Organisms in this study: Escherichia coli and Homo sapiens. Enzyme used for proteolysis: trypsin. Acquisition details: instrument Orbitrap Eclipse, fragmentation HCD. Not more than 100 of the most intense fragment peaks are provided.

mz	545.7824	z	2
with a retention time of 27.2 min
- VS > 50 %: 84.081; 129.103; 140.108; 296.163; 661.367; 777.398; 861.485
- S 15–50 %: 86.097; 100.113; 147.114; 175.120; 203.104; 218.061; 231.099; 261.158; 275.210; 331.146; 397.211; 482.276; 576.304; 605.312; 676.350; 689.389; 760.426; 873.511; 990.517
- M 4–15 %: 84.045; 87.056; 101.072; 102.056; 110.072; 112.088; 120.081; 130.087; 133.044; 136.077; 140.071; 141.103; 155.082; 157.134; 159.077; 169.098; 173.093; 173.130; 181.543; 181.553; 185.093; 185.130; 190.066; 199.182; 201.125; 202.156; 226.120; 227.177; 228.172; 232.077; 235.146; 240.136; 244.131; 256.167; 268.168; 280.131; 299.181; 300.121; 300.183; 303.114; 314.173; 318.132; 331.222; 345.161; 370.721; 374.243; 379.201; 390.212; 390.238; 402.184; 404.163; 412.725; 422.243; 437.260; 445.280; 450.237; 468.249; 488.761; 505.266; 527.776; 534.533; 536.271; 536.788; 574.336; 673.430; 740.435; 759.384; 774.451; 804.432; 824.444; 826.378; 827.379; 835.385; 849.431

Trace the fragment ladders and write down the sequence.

The precursor has m/z 545.7824 and charge 2+, which gives a neutral mass of 1089.550 Da.

y series (read from the C-terminus; start 19.018, water plus a proton):
y1 147.114: +128.096 = K
y2 275.210: +128.096 = K
y3 390.238: +115.028 = D
y4 505.266: +115.028 = D
y5 576.304: +71.038 = A
y6 689.389: +113.085 = L/I
y7 760.426: +71.037 = A
y8 873.511: +113.085 = L/I
Beyond the last y ion, up to the whole peptide (MH+): 217.05 = a gap that could be C(+57.02) + G

The b ions, taken from the N-terminus, build up from a proton (1.007):
b2 218.061: +217.054 = a gap that could be C(+57.02) + G
b3 331.146: +113.085 = L/I
b4 402.184: +71.038 = A

The steps fix <217.054>LALADDKK, where a mass stands for residues that they leave open. Mass does not tell L from I, so L stands for either.

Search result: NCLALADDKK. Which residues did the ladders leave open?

NC accounts for the 217.054 gap (calc. 217.052).
Total: 1089.549 Da calculated, 1089.550 Da from the precursor.

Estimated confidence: 99%
Ion assignments: 147.114 [y1], 275.210 [y2], 390.238 [y3], 505.266 [y4], 576.304 [y5], 689.389 [y6], 760.426 [y7], 873.511 [y8], 437.260 [y8^2+], 488.761 [y9^2+], 218.061 [b2], 331.146 [b3], 402.184 [b4], 129.103 [y1-H2O], 130.087 [y1-NH3], 87.056 [a1], 190.066 [a2], 84.081 [Imm-K-NH3], 86.097 [Imm-L/I]